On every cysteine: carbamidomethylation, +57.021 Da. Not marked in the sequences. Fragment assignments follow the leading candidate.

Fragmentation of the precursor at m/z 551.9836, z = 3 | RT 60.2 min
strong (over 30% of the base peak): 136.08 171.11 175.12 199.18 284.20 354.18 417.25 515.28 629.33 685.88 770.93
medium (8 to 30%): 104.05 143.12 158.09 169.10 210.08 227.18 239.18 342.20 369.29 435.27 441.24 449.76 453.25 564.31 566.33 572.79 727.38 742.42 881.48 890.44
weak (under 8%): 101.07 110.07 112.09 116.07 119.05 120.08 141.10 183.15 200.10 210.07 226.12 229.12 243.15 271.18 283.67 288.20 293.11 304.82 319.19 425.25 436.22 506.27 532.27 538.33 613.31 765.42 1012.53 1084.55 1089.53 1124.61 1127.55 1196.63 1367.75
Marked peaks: 104.05 = Imm-M; 112.09 = Imm-R-NH3; 143.12 = a2; 158.09 = y1-NH3; 171.11 = b2; 175.12 = y1; 199.18 = internal LL-CO; 227.18 = internal LL; 229.12 = internal LD; 284.20 = b3; 342.20 = internal LLD; 417.25 = y3; 441.24 = y7-NH3 2+; 449.76 = y7 2+; 506.27 = y8-H2O 2+; 515.28 = y8 2+; 532.27 = y4; 572.79 = y9 2+; 629.33 = y10 2+; 685.88 = y11 2+; 742.42 = y12 2+; 770.93 = y13 2+; 881.48 = y7-NH3; 1012.53 = y8-NH3; 1127.55 = y9-NH3
Best candidate: IGLLLDMPLRDIER
Estimated confidence: confident
Mods: none; Calculated mass: 1652.9284 Da; Precursor mass error: +0.4 ppm; Share of listed intensity explained: 66%; Species: Escherichia coli; Neutral mass: 1652.929 Da; Order not fixed by the main ion series: P8-R10, I12-E13

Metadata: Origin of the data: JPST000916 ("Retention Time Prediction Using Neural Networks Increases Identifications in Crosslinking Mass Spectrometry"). Material from Escherichia coli was analysed. The study develops a neural network (xiRT) to predict chromatographic retention times of crosslinked peptides and uses them to rescore crosslink identifications. Data come from a DSS-crosslinked E. coli lysate separated by SEC, SCX, hSAX and reversed-phase chromatography, and from a crosslinked Fanconi anaemia monoubiquitin ligase complex separated by SCX and reversed phase. The sample: strain: K-12 BW25113; material: cell lysate (soluble high molecular weight proteome); treatment: crosslinked with disuccinimidyl suberate; extract: SEC fractions pooled, SCX and hSAX fractionation; fraction: SCX 18, hSAX 10. Digestion protease: trypsin. Tandem mass spectra were obtained on Q Exactive.